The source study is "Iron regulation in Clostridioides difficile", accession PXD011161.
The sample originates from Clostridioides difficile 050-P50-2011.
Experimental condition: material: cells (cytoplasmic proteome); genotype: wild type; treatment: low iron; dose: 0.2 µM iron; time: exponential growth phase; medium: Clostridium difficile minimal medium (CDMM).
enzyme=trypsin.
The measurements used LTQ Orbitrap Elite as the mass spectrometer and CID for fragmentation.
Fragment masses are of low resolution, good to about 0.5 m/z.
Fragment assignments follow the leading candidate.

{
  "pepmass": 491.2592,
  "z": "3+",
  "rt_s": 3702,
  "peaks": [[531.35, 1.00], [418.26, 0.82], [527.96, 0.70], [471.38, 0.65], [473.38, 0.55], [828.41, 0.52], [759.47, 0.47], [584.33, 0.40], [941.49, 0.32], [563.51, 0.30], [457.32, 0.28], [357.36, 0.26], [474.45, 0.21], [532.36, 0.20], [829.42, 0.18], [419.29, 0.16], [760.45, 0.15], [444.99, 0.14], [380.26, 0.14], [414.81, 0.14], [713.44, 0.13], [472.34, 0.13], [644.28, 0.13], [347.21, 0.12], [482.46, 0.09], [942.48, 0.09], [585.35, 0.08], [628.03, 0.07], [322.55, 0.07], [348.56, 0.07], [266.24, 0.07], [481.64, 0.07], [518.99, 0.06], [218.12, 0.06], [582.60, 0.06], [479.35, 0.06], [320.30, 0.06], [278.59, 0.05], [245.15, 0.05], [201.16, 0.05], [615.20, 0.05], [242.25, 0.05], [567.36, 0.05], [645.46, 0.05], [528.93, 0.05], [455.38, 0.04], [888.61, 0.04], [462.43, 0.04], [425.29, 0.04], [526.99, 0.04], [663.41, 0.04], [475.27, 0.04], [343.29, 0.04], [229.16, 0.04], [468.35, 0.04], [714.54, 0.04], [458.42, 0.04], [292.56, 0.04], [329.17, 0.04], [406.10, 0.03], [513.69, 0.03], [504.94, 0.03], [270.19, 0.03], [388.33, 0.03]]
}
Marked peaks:
y2: 218.12
y3: 347.21
y4: 418.26
y5: 531.35
y5^2: 266.24
y6: 644.28
y7: 759.47
y7^2: 380.26
y8: 888.61
y8^2: 444.99
b2: 242.25
b5: 584.33
b6: 713.44
b6^2: 357.36
b7: 828.41
b7^2: 414.81
b8: 941.49
b8^2: 471.38
b9^2: 527.96
b10^2: 563.51
b11^2: 628.03
b12^2: 663.41
y2-17: 201.16
y3-18: 329.17
b5-17: 567.36
a3: 343.29
a4: 457.32
y4 isotope: 419.29
y5 isotope: 532.36
b5 isotope: 585.35
y6 isotope: 645.46
b6 isotope: 714.54
y7 isotope: 760.45
b7 isotope: 829.42
b8 isotope: 942.48
What it could be:
1. IQENVEDILAEAK - 99%
PTMs: none; Molecular formula: C63H106N16O24; Precursor mass error: -0.6 ppm; Intensity explained: 79%; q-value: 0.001; Measured neutral mass: 1470.756 Da